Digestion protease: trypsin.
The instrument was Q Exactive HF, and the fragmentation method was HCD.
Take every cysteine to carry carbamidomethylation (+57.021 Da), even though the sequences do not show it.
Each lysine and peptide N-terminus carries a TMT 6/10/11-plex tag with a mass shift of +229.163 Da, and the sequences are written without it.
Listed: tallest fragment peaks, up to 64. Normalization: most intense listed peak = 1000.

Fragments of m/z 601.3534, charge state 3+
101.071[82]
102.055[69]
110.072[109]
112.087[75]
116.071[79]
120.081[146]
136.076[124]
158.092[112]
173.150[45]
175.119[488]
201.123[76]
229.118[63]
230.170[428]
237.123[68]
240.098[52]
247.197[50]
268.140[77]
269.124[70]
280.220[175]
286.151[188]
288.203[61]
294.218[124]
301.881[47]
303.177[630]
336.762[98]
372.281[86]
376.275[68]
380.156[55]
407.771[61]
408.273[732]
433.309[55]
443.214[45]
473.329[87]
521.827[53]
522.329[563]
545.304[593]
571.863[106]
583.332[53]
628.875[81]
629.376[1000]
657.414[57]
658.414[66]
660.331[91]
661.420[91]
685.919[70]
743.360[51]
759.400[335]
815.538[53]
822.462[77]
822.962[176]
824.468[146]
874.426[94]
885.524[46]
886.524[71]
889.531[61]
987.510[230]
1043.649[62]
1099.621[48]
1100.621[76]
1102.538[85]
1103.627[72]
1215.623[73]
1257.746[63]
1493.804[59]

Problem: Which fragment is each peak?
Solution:
629.376 → b7^2+
408.273 → b3^2+
303.177 → y2
545.304 → y4
522.329 → b5^2+
175.119 → y1
230.170 → tag ion
759.400 → y6
987.510 → y8
286.151 → y2-17
294.218 → b1^2+
158.092 → y1-17
571.863 → b6^2+
874.426 → y7
660.331 → y5
1102.538 → y9
101.071 → Q immonium
201.123 → internal-ID-28
112.087 → R-17 immonium
1215.623 → y10
685.919 → b8^2+
102.055 → E immonium
229.118 → internal-ID
1257.746 → b7
1043.649 → b5
815.538 → b3
443.214 → internal-DLDV

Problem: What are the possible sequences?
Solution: KIDLDVDIEQR (secure, 99%)

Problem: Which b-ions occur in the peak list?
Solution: b1, b3, b5, b6, b7 and b8.

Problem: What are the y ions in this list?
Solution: y1, y2, y4, y5, y6, y7, y8, y9 and y10.